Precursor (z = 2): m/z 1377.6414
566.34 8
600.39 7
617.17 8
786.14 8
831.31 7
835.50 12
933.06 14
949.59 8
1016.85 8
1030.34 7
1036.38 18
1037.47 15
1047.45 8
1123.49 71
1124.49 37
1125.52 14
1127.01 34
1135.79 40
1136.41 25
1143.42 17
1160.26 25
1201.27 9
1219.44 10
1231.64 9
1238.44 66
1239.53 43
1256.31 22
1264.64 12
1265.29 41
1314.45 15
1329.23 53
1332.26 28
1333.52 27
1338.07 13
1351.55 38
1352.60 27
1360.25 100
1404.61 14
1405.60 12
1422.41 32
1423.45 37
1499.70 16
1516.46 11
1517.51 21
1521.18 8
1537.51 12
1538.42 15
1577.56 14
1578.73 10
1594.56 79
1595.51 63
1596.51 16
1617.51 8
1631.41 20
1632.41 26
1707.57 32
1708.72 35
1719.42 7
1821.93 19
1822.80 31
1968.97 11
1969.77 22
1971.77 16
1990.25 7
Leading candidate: LLE(+14.02)DGEDFNLGDALDSSNSMQTIQK, 35%; or LLEDGE(+14.02)DFNLGDALDSSNSMQTIQK, 30%; or LLED(+14.02)GEDFNLGDALDSSNSMQTIQK, 10%; or LLEDGED(+14.02)FNLGDALDSSNSMQTIQK, 10%
From protein: Keratin, type I cytoskeletal 18 (KRT18, P05783); Position in protein: 383-407; Organism: Homo sapiens; Precursor neutral mass: 2753.268 Da
Marked peaks for the first candidate: y15 = 1594.56, y10 = 1123.49, y11 = 1238.44, y15 M+1 = 1595.51, y11 M+1 = 1239.53, y21²⁺ = 1135.79, y12 = 1351.55, y10 M+1 = 1124.49, y16 M+1 = 1708.72, y16 = 1707.57, y13 = 1422.41, b12 = 1332.26, y12 M+1 = 1352.60, y12-H2O = 1333.52, b10 = 1160.26, b15 = 1631.41, y9 = 1036.38, b10-NH3 = 1143.42, y9 M+1 = 1037.47, b12-H2O = 1314.45, b8 = 933.06, y15-NH3 = 1577.56, y23²⁺ = 1264.64, y14 = 1537.51, b14 = 1516.46, y18 = 1968.97, y15-NH3 M+1 = 1578.73, b7 = 786.14, y5 = 617.17, b9 = 1047.45, b9-NH3 = 1030.34, y5-NH3 = 600.39

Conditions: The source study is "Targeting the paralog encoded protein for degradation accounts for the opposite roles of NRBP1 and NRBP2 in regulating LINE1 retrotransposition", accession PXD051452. organism=Homo sapiens. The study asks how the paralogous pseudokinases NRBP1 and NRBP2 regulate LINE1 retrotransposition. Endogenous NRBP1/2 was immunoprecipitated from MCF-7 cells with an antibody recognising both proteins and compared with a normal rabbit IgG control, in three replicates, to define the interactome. The sample: strain: MCF-7; material: cells; extract: immunoprecipitate, in-gel trypsin digest. The sample was digested using trypsin. Fragment masses are of low resolution, good to about 0.5 m/z.